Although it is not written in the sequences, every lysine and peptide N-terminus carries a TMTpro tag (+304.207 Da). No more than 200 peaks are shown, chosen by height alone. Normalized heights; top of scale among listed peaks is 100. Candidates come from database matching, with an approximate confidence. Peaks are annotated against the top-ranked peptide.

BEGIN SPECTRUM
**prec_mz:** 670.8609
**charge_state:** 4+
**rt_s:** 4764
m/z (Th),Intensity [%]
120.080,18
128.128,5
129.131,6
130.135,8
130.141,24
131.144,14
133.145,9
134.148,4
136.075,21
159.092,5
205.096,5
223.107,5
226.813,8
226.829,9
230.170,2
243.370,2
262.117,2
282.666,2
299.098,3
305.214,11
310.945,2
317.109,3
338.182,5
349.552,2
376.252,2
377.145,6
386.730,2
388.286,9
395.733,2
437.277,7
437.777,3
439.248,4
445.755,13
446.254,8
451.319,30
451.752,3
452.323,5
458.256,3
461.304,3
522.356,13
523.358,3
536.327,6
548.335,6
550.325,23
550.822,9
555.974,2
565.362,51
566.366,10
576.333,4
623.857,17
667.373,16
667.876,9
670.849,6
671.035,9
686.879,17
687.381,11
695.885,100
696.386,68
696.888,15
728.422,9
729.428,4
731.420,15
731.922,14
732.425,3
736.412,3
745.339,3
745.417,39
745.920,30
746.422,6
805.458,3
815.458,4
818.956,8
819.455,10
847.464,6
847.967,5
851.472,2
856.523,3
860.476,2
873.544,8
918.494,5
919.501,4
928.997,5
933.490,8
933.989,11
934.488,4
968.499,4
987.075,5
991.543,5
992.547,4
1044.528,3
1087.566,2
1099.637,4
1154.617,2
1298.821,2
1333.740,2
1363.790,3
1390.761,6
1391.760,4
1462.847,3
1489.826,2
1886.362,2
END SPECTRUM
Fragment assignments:
ion	m/z
imm(F)	120.080
reporter	128.128
reporter	129.131
reporter	130.135
reporter	130.141
reporter	131.144
reporter	133.145
reporter	134.148
imm(Y)	136.075
internal-FG	205.096
internal-FGG	262.117
whole tag	305.214
internal-GGDS	317.109
internal-FGGD	377.145
b5^2+	437.277
b5^2+ isotope	437.777
y1	451.319
y1 isotope	452.323
y2-17	548.335
b7^2+	550.325
b7^2+ isotope	550.822
y2	565.362
y2 isotope	566.366
b8^2+	623.857
b9^2+	667.373
b9^2+ isotope	667.876
b10-18^2+	686.879
b10-18^2+ isotope	687.381
b10^2+	695.885
b10^2+ isotope	696.386
b10^2+ 2nd isotope	696.888
y3	728.422
y3 isotope	729.428
b11-18^2+	736.412
b11^2+	745.417
b11^2+ isotope	745.920
b11^2+ 2nd isotope	746.422
y4	815.458
b12^2+	818.956
b12^2+ isotope	819.455
b13^2+	847.464
b13^2+ isotope	847.967
b5-17	856.523
b5	873.544
b15^2+	933.490
b15^2+ isotope	933.989
b15^2+ 2nd isotope	934.488
b16-17^2+	968.499
y7	1044.528
b7	1099.637
b9	1333.740
b10	1390.761
b10 isotope	1391.760
b11	1489.826
Top candidate: RVELAPEFSGVFGGDSYNK, secure, 99%
PTMs: only the fixed ones; Formula: C109[13C]14H188N26[15N]4O36; Theoretical neutral mass: 2679.4154 Da; Precursor error: -0.3 ppm; Matched intensity: 76%; Protein: Outer membrane protein beta-barrel domain-containing protein (Bd2370, Q6MKL8); Measured neutral mass: 2679.414 Da; Stretches of unproven order: R1-A5, P6-E7, G14-D15

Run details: Sampled organism(s): Bdellovibrio bacteriovorus HD100. Recorded for this sample: strain: HD100 and K-12 MG1655; material: cell pellet; genotype: wild type; medium: Ca/HEPES buffer. Proteolytic enzyme: trypsin. What were the spectra measured on? Orbitrap Fusion Lumos.